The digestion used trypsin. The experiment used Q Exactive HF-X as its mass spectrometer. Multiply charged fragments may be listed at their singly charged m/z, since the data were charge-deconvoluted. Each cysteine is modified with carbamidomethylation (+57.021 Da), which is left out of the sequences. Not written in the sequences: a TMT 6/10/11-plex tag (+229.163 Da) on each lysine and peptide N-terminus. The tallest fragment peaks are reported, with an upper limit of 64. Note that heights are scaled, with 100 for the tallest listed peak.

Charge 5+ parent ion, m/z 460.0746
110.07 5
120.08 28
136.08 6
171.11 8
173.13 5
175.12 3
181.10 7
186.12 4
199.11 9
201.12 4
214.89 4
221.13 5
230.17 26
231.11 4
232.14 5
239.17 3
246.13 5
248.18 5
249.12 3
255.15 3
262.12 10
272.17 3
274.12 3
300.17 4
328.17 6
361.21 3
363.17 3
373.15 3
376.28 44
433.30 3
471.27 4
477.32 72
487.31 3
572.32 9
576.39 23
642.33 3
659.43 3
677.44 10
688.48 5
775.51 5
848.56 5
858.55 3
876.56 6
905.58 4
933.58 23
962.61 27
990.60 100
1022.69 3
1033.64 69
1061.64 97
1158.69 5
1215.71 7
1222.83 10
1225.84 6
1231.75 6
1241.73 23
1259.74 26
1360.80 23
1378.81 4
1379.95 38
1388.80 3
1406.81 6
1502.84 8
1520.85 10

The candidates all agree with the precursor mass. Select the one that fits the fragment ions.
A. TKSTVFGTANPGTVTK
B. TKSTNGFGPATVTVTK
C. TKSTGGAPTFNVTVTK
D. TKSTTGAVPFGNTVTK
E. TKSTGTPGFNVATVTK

TKSTGGAPTFNVTVTK, listed as C.

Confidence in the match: firm, 99%
Ions assigned: 376.28 -> y1, 477.32 -> y2, 239.17 -> y2^2+, 576.39 -> y3, 677.44 -> y4, 688.48 -> b2, 775.51 -> b3, 876.56 -> b4, 933.58 -> b5, 990.60 -> b6, 1061.64 -> b7, 1158.69 -> b8, 1259.74 -> b9, 1406.81 -> b10, 1520.85 -> b11, 659.43 -> y4-H2O, 858.55 -> b4-H2O, 1241.73 -> b9-H2O, 1388.80 -> b10-H2O, 1502.84 -> b11-H2O, 848.56 -> a4, 905.58 -> a5, 962.61 -> a6, 1033.64 -> a7, 1231.75 -> a9, 1378.81 -> a10, 171.11 -> internal PT-CO, 173.13 -> internal VT-CO, 181.10 -> internal PT-H2O, 199.11 -> internal PT, 201.12 -> internal VT, 221.13 -> internal TF-CO, 231.11 -> internal TF-H2O, 249.12 -> internal TF, 262.12 -> internal FN, 363.17 -> internal TFN, 120.08 -> immonium F, 230.17 -> intact tag